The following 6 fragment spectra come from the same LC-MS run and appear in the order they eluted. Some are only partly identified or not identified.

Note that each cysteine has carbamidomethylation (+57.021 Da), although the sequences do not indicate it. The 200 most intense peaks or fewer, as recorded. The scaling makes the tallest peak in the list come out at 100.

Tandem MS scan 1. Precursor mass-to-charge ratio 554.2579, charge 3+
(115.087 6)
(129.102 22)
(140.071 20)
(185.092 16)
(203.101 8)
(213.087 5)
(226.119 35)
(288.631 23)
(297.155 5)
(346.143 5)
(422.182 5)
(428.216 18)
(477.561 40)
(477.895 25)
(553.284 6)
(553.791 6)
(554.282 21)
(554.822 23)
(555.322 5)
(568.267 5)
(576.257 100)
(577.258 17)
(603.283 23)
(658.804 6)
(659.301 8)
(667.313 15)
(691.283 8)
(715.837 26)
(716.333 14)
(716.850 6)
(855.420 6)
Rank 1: ETPQASEKVDPGSCR (90%)
Molecular formula: C66H109N21O27S; Bonds covered: 6 of 14; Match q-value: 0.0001
Peak annotations: 422.18 y3, 576.26 y5, 288.63 y5++, 691.28 y6, 346.14 y6++, 603.28 y11++, 667.31 y12++, 715.84 y13++, 477.56 y13+++, 658.80 y12-NH3++, 213.09 b2-H2O, 203.10 a2, 226.12 internal PQ, 297.16 internal PQA, 477.90 y13+++ isotope, 577.26 y5 isotope, 659.30 y12-NH3++ isotope, 716.33 y13++ isotope

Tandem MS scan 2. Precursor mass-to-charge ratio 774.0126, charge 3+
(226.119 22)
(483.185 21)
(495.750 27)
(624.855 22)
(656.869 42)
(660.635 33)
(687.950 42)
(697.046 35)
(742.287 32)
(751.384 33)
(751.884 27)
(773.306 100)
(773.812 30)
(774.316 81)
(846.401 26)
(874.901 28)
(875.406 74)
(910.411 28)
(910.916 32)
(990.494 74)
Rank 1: EENQAGPEATTSDPQDLDM(ox)KK (60%)
Peak annotations: 990.49 y8, 495.75 y8++, 846.40 y15++, 874.90 y16++, 910.41 y17++, 483.19 b4-H2O, 226.12 internal AGP, 910.92 y17++ isotope

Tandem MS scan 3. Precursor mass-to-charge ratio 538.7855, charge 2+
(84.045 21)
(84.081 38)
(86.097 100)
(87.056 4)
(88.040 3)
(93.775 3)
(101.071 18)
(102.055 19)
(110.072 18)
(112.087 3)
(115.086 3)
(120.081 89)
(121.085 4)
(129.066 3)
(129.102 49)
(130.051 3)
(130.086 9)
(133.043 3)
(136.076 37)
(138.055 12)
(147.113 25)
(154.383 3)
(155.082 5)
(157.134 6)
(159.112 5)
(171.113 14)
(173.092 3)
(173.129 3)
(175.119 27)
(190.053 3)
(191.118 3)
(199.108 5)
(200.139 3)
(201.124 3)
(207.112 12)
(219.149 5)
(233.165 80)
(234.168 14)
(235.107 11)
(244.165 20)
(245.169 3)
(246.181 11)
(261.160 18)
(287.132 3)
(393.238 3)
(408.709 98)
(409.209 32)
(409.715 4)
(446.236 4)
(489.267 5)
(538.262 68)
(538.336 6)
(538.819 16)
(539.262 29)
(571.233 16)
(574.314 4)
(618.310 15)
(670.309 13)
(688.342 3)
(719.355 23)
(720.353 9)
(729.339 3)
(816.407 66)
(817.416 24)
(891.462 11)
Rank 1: FLPTENEVK (99%)
Molecular formula: C49H77N11O16; Bonds covered: 6 of 8; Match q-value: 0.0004
Peak annotations: 147.11 y1, 246.18 y2, 489.27 y4, 618.31 y5, 719.36 y6, 816.41 y7, 408.71 y7++, 261.16 b2, 129.10 y1-H2O, 130.09 y1-NH3, 233.17 a2, 171.11 internal PT-CO, 199.11 internal PT, 571.23 internal PTENE, 670.31 internal PTENEV, 84.05 imm E-H2O, 84.08 imm K-NH3, 86.10 imm L/I, 87.06 imm N, 102.06 imm E, 120.08 imm F, 121.09 imm F isotope, 234.17 a2 isotope, 409.21 y7++ isotope, 720.35 y6 isotope, 817.42 y7 isotope

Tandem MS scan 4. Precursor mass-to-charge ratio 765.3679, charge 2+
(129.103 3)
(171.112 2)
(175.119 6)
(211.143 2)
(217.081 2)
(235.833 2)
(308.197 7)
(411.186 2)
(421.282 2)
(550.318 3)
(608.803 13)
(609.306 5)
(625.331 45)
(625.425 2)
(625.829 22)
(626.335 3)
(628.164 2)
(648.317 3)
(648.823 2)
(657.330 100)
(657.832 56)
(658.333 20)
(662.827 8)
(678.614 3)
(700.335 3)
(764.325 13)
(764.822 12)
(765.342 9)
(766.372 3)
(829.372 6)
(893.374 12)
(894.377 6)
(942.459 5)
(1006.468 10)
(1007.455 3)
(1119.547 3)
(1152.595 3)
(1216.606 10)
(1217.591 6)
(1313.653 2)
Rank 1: TDPPIIEGNM(ox)EAAR (90%)
Molecular formula: C63H104N18O24S; Bonds covered: 6 of 13; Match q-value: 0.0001
Peak annotations: 175.12 y1, 893.37 y8, 1006.47 y9, 1119.55 y10, 1216.61 y11, 608.80 y11++, 1313.65 y12, 657.33 y12++, 217.08 b2, 411.19 b4, 700.34 y7-CH4SO, 942.46 y9-CH4SO, 1152.60 y11-CH4SO, 625.33 y12-CH4SO++, 648.32 y12-H2O++, 211.14 internal PI, 308.20 internal PPI, 421.28 internal PPII, 609.31 y11++ isotope, 625.83 y12-CH4SO++ isotope, 626.34 y12-CH4SO++ 2nd isotope, 648.82 y12-H2O++ isotope, 657.83 y12++ isotope, 658.33 y12++ 2nd isotope, 894.38 y8 isotope

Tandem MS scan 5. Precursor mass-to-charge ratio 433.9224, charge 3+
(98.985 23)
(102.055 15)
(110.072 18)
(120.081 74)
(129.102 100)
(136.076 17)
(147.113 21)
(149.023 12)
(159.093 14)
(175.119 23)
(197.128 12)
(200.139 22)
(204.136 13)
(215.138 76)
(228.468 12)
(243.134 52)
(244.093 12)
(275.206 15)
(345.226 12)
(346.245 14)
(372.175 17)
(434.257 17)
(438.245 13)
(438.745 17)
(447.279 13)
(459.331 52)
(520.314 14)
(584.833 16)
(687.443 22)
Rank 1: LEELQDILAKK (99%)
Molecular formula: C58H102N14O19; Bonds covered: 7 of 10; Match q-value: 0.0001
Peak annotations: 147.11 y1, 275.21 y2, 346.25 y3, 459.33 y4, 687.44 y6, 243.13 b2, 372.18 b3, 129.10 y1-H2O, 520.31 y9-H2O++, 584.83 y10-H2O++, 215.14 a2, 200.14 internal AK, 244.09 internal QD, 102.06 imm E

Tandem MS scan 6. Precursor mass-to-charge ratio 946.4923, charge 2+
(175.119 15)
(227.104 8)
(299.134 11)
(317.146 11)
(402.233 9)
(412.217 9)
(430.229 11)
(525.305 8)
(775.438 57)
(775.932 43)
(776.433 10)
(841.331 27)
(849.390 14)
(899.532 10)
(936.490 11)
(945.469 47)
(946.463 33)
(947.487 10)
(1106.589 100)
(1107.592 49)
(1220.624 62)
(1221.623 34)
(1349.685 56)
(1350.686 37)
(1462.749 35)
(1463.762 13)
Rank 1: GTSALLENPDTGSVYVLR (90%)
Molecular formula: C82H134N22O29; Bonds covered: 6 of 17; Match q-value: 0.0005
Peak annotations: 175.12 y1, 1106.59 y10, 1220.62 y11, 1349.69 y12, 1462.75 y13, 317.15 b4, 430.23 b5, 775.44 y7-H2O, 299.13 b4-H2O, 412.22 b5-H2O, 525.31 b6-H2O, 402.23 a5, 1107.59 y10 isotope, 1221.62 y11 isotope, 1350.69 y12 isotope, 1463.76 y13 isotope

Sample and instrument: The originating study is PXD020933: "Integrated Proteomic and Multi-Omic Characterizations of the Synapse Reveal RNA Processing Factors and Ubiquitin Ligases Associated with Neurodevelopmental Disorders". The study covers Homo sapiens and Mus musculus. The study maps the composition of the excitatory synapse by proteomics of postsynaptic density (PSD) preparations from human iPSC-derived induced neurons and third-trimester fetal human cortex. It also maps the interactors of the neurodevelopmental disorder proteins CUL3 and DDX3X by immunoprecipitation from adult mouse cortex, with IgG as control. Sample details: material: fetal cortex; time: third trimester; extract: postsynaptic density fraction. Protease: trypsin. Data were collected with HCD fragmentation on Q Exactive.